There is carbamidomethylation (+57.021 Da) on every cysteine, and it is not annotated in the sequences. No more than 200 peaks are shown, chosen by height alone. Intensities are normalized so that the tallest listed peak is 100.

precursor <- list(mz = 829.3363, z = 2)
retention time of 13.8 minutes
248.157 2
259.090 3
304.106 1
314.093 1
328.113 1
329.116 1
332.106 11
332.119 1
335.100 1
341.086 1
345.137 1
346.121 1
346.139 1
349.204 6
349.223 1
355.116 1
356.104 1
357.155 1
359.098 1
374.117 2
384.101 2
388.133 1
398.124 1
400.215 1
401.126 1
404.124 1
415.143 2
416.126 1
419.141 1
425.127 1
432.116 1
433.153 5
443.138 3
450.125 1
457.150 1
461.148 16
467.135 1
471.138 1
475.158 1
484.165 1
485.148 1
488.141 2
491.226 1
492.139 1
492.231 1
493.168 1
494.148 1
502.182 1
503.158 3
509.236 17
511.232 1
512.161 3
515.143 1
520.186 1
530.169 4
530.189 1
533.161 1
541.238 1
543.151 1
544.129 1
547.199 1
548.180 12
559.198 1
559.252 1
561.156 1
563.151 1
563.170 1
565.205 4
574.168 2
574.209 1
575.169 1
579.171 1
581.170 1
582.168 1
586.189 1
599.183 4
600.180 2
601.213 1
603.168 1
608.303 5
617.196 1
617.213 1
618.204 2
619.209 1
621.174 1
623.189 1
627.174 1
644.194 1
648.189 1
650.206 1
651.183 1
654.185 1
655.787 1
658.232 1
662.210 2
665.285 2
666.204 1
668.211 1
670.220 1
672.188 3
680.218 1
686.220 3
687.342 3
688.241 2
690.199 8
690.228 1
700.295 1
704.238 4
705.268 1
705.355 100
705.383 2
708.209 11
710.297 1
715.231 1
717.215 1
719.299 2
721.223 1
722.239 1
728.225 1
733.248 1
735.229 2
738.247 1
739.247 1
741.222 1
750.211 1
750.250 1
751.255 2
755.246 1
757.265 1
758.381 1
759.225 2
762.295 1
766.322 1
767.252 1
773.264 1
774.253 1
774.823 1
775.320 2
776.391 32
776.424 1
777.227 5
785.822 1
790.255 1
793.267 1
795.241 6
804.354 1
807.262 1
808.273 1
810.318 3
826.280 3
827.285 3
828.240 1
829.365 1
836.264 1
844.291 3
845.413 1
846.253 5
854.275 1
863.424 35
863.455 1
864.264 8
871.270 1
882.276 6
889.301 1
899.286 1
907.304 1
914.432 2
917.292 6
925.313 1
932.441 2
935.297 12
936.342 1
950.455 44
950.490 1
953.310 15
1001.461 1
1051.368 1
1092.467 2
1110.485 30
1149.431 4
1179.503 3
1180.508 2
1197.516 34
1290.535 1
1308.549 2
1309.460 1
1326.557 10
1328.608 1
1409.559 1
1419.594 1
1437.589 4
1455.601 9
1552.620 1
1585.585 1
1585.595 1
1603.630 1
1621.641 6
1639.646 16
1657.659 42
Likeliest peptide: SDEESCSSAPVCTTK
Conf.: 99%
Calculated mass: 1656.6607 Da; Cleavages seen: 13 of 14; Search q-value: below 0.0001; Source protein: Very low-density lipoprotein receptor-like (lrp13, A0A8C9ZWA4)
Peak assignments:
248.157 y2+
259.090 internal EE
314.093 b3-H2O+
328.113 internal EES-H2O
332.106 b3+
335.100 internal SCS
346.121 internal EES
349.204 y3+
356.104 internal DEE-H2O
357.155 internal PVC
374.117 internal DEE
433.153 a4+
443.138 b4-H2O+
461.148 b4+
491.226 y4-H2O+
509.236 y4+
520.186 a5+
530.169 b5-H2O+
548.180 b5+
559.252 internal PVCTT
608.303 y5+
680.218 a6+
687.342 y6-H2O+
690.199 b6-H2O+
705.355 y6+
708.209 b6+
719.299 y13-H2O++
758.381 y7-H2O+
767.252 a7+
776.391 y7+
777.227 b7-H2O+
785.822 y14++
795.241 b7+
845.413 y8-H2O+
854.275 a8+
863.424 y8+
864.264 b8-H2O+
882.276 b8+
925.313 a9+
932.441 y9-H2O+
935.297 b9-H2O+
950.455 y9+
953.310 b9+
1092.467 y10-H2O+
1110.485 y10+
1149.431 b11+
1179.503 y11-H2O+
1180.508 y11-H2O+ isotope
1197.516 y11+
1308.549 y12-H2O+
1309.460 b12+
1326.557 y12+
1437.589 y13-H2O+
1455.601 y13+
1552.620 y14-H2O+
1657.659 precursor+

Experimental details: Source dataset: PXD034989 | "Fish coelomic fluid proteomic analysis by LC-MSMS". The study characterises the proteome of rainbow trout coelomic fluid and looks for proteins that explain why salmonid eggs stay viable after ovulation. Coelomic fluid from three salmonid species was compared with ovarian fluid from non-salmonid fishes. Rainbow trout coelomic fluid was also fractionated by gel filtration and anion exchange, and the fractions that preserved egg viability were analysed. Proteins were proteolysed with trypsin. Instrument of acquisition: timsTOF Pro.